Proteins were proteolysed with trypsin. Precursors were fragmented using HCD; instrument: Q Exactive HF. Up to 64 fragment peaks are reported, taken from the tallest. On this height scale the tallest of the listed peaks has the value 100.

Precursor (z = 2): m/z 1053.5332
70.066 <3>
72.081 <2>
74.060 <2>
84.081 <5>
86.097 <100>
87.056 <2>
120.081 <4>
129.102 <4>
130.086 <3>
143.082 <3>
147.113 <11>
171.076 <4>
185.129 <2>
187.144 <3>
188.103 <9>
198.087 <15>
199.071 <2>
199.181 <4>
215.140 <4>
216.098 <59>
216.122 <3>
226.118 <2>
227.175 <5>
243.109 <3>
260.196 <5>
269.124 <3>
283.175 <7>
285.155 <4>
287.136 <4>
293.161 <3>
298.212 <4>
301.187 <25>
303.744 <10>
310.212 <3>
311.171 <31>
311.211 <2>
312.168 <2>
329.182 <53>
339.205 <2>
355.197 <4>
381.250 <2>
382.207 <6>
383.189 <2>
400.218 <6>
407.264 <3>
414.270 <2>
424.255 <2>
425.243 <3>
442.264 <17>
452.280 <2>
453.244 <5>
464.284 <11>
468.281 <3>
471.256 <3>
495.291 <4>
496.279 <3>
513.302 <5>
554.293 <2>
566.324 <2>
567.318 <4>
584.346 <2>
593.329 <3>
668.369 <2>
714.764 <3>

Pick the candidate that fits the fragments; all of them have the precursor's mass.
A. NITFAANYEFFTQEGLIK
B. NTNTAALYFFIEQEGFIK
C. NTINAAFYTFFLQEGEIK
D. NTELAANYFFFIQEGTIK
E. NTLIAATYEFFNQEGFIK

NTLIAATYEFFNQEGFIK, listed as E. In terms of matched b and y ions, the counts are 3 for A, 6 for B, 4 for C, 3 for D and 9 for E.

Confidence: firm, 99%
Peak labels:
- y1+, 147.113
- y2+, 260.196
- y3+, 407.264
- y4+, 464.284
- y5+, 593.329
- b2+, 216.098
- b3+, 329.182
- b4+, 442.264
- b5+, 513.302
- y1-H2O+, 129.102
- y1-NH3+, 130.086
- b2-H2O+, 198.087
- b2-NH3+, 199.071
- b3-H2O+, 311.171
- b4-H2O+, 424.255
- b4-NH3+, 425.243
- b5-H2O+, 495.291
- b5-NH3+, 496.279
- b6-H2O+, 566.324
- b6-NH3+, 567.318
- a1+, 87.056
- a2+, 188.103
- a3+, 301.187
- a4+, 414.270
- int. AA, 143.082
- int. IA, 185.129
- int. TL-CO, 187.144
- int. LI-CO, 199.181
- int. TL, 215.140
- int. LI, 227.175
- int. NQ, 243.109
- int. LIA, 298.212
- Imm-T, 74.060
- Imm-K-NH3, 84.081
- Imm-L/I, 86.097
- Imm-F, 120.081